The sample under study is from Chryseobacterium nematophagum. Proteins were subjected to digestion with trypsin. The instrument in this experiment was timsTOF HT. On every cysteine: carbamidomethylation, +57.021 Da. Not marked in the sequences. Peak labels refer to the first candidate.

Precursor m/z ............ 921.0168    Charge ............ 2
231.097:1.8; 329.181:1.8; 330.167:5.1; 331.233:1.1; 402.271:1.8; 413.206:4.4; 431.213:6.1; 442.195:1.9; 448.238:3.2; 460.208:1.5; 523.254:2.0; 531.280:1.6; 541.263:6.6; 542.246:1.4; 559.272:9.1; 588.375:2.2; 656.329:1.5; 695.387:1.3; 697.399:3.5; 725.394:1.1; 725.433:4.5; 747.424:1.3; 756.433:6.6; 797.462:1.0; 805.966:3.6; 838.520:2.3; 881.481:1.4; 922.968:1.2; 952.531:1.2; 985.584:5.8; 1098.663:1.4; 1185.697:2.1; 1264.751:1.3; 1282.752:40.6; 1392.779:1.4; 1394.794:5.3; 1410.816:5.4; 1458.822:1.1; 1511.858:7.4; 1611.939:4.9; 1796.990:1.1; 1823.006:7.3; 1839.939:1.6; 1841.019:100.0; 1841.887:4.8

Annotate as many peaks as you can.
| m/z | ion |
|---|---|
| 331.233 | y3 +ALK |
| 402.271 | y4 +A |
| 588.375 | y6 +SV |
| 725.433 | y7 +H |
| 838.520 | y8 +I |
| 985.584 | y9 +F |
| 1098.663 | y10 +I |
| 1185.697 | y11 +S |
| 1282.752 | y12 +P |
| 1410.816 | y13 +Q |
| 1511.858 | y14 +T |
| 756.433 | y14 2+ |
| 805.966 | y15 2+ +V |
| 231.097 | b2 +TE |
| 330.167 | b3 +V |
| 431.213 | b4 +T |
| 559.272 | b5 +Q |
| 656.329 | b6 +P |
| 1264.751 | y12-H2O |
| 697.399 | y13-NH3 2+ |
| 747.424 | y14-H2O 2+ |
| 797.462 | y15-NH3 2+ |
| 413.206 | b4-H2O |
| 541.263 | b5-H2O |
| 542.246 | b5-NH3 |
| 531.280 | a5 |
| 1841.019 | prec |
| 329.181 | internal VTQ |
| 695.387 | internal PSIFIH |

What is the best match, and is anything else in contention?
#1 TEVTQPSIFIHSVAALK [99%]

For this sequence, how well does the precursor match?
The error is +5.2 ppm relative to the theoretical m/z of 921.0120.